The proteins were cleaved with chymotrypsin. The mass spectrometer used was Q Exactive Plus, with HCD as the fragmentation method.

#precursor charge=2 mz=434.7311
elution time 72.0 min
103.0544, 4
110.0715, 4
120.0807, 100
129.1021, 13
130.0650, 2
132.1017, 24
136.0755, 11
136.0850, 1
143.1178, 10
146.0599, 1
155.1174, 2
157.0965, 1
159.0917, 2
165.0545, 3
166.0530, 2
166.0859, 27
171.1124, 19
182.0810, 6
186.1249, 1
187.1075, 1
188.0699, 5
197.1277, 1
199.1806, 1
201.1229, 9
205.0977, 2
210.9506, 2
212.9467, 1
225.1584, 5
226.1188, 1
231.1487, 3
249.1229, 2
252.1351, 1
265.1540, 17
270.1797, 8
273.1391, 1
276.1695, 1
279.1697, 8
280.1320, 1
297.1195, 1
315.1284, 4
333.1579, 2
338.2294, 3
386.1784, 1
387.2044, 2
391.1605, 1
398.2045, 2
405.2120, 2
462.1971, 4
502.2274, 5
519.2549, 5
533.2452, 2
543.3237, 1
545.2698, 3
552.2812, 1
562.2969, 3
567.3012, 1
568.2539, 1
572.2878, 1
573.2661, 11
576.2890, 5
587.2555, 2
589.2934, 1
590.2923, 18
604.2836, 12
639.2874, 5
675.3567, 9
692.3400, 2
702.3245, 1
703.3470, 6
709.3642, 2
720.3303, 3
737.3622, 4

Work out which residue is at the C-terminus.
Leucine or isoleucine, symbol L/I.

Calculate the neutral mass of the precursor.
A neutral mass of 867.448 Da follows from (m/z − 1.00728) × 2.

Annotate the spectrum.
120.08 imm F
132.10 y1
276.17 b2
279.17 y2
297.12 ENA-H2O internal
315.13 ENA internal
333.16 NAF internal
387.20 b3-H2O
391.16 FEN internal
405.21 b3
462.20 FENA internal
502.23 b4-NH3
519.25 b4
562.30 a5
573.27 b5-NH3
590.29 b5
709.36 a6
720.33 b6-NH3
737.36 b6

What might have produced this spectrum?
  KFENAFL, probability 99%